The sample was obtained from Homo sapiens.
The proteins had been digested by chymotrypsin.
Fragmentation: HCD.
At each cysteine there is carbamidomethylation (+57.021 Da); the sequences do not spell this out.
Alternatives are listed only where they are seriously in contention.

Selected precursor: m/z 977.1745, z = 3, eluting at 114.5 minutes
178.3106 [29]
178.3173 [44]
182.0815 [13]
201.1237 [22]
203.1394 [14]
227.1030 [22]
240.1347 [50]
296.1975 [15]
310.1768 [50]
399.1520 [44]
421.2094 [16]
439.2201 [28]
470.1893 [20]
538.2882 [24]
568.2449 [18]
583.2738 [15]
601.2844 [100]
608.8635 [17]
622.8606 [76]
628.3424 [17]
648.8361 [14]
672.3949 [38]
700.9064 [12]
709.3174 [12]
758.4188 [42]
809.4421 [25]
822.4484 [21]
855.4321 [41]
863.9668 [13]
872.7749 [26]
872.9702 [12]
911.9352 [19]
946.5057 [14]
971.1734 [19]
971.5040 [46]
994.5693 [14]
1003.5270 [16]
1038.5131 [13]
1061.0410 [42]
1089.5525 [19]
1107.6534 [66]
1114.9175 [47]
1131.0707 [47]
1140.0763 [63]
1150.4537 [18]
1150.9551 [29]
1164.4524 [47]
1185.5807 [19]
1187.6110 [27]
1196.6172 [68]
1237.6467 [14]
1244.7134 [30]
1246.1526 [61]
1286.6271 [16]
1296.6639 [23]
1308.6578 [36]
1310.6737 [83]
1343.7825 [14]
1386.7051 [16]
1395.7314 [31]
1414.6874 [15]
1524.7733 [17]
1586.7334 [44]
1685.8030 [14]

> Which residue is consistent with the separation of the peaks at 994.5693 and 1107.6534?
The gap comes to 113.0841. The residue that fits is leucine or isoleucine (L/I), residue mass 113.0841.

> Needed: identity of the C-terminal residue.
Tyrosine, i.e. Y.

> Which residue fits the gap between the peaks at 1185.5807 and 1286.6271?
Peak-to-peak difference 101.0464; matches threonine (T), residue mass 101.0477.

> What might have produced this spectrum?
LSLPEVRQAIHVGN[Deamidated]QTFNDGTIVEKY (0.99)

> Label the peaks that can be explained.
182.08 y1
201.12 b2
227.10 internal PE
296.20 b3-18
310.18 y2
421.21 y3-18
439.22 y3
538.29 y4
622.86 b11(2+)
672.39 b12(2+)
700.91 b13(2+)
758.42 b14(2+)
809.44 y7
822.45 b15(2+)
863.97 b16-18(2+)
872.77 y23(3+)
872.97 b16(2+)
911.94 y16(2+)
946.51 b17(2+)
971.17 parent-18(3+)
971.50 parent-17(3+)
994.57 b9
1003.53 b18(2+)
1038.51 y9
1061.04 b19(2+)
1089.55 b20(2+)
1107.65 b10
1131.07 b21-18(2+)
1140.08 b21(2+)
1185.58 y10
1187.61 b22-18(2+)
1196.62 b22(2+)
1237.65 b23-17(2+)
1244.71 b11
1246.15 b23(2+)
1286.63 y11
1308.66 y23(2+)
1310.67 b24(2+)
1343.78 b12
1414.69 y12
1586.73 y14
1685.80 y15